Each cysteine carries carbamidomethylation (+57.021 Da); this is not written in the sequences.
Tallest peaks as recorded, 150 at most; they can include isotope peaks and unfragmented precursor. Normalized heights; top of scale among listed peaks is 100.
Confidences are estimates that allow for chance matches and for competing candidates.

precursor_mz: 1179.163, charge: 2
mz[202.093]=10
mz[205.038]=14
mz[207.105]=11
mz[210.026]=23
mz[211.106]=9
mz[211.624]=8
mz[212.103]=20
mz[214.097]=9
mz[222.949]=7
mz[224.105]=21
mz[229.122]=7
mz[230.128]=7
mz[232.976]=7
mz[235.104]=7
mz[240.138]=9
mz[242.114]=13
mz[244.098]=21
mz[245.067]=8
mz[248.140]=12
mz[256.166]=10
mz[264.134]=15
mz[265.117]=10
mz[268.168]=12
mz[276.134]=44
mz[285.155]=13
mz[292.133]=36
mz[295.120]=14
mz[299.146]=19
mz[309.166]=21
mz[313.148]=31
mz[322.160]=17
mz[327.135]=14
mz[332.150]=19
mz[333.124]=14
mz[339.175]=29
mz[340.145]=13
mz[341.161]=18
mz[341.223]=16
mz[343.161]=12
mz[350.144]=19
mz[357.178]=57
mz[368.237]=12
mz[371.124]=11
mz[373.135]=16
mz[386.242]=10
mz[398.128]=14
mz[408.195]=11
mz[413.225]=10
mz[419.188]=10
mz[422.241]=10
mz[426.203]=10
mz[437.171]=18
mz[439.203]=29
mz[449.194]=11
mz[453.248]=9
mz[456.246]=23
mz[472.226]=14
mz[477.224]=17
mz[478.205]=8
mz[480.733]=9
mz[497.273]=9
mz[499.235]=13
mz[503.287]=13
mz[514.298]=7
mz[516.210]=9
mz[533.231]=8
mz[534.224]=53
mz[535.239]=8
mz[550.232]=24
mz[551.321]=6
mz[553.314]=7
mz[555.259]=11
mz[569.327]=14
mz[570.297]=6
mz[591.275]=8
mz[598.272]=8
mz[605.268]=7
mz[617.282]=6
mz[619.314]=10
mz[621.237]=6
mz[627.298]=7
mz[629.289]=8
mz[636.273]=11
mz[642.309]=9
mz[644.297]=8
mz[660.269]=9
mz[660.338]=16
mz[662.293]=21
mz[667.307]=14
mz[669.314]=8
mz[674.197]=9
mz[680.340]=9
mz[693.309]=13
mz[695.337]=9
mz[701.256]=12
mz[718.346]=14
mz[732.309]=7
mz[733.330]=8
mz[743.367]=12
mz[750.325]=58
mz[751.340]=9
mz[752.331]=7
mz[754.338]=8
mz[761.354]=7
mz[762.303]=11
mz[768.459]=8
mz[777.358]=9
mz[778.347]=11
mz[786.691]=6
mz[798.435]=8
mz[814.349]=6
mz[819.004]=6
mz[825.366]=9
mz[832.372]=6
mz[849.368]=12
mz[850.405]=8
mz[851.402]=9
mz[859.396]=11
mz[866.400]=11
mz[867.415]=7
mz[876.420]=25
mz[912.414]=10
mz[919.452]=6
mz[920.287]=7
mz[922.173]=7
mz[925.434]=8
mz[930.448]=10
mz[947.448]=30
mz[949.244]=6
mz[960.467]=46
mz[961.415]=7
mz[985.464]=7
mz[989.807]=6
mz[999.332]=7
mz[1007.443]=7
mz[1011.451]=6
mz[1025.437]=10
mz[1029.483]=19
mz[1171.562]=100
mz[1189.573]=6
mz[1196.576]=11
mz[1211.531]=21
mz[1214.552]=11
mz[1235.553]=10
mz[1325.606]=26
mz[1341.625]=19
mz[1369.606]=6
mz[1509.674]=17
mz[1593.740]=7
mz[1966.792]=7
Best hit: IVQDISQLTLLETSSLINELK
P(correct): 0.60
Runners-up: other (0.40)
Peak annotations: {"341.22": "b3", "456.25": "b4", "503.29": "y4", "551.32": "b5-H2O", "569.33": "b5"}

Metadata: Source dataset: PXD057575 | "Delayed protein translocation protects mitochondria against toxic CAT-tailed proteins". The sample comes from Saccharomyces cerevisiae. GFP-Trap magnetic bead immunoprecipitation of NS-mtGFP from yeast lysates, two-step on-bead trypsin digest, C18 stage tips; nano-LC (Acclaim PepMap C18, 50 cm, 360 min gradient) on Impact II Q-TOF, data-dependent MS/MS. enzyme=trypsin. Measurements were performed with impact II as the instrument. Processing: isotope clusters collapsed and converted to charge 1; other peaks left as measured.